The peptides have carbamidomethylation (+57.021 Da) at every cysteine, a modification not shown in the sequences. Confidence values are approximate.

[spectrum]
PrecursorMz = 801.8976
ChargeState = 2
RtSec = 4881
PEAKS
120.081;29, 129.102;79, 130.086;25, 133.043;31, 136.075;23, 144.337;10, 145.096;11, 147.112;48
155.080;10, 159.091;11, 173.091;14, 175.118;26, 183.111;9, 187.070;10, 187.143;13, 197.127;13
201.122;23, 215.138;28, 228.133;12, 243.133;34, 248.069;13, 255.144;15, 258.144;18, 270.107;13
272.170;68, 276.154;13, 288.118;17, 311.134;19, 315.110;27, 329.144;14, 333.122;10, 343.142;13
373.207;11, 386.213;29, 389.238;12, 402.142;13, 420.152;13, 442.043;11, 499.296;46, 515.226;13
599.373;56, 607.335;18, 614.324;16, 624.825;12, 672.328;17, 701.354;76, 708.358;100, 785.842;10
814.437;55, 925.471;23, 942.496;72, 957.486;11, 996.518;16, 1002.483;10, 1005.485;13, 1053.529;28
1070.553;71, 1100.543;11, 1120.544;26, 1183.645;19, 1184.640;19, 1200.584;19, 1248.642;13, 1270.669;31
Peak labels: 175.118 -> y1 +R, 272.170 -> y2 +P, 386.213 -> y3 +N, 499.296 -> y4 +L, 614.324 -> y5 +D, 701.354 -> y6 +S, 814.437 -> y7 +L, 942.496 -> y8 +Q, 1070.553 -> y9 +Q, 1183.645 -> y10 +L, 1270.669 -> y11 +S, 173.091 -> b2 +AT, 333.122 -> b3 +C, 420.152 -> b4 +S, 255.144 -> y2-NH3, 925.471 -> y8-NH3, 1053.529 -> y9-NH3, 155.080 -> b2-H2O, 315.110 -> b3-H2O, 402.142 -> b4-H2O, 515.226 -> b5-H2O, 145.096 -> a2, 183.111 -> SL-H2O internal, 201.122 -> SL internal, 228.133 -> LN internal, 248.069 -> CS internal, 133.043 -> Imm-C(cam), 1184.640 -> y10 isotope
Peptide call: ATCSLQQLSDLNPR (confidence 0.99)
Modifications: only the fixed ones
Calculated monoisotopic mass: 1601.7832 Da
Mass error: -1.6 ppm
Matched intensity: 50%
From protein: E1 ubiquitin-activating enzyme (uba7, A0A671XK77)
Observed mass: 1601.781 Da

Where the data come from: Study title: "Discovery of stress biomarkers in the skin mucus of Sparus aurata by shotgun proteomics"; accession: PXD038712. Sample source (organism): Sparus aurata. The sample: material: skin mucus; treatment: hypoxia. The sample was digested using trypsin. The mass spectrometer was Q Exactive.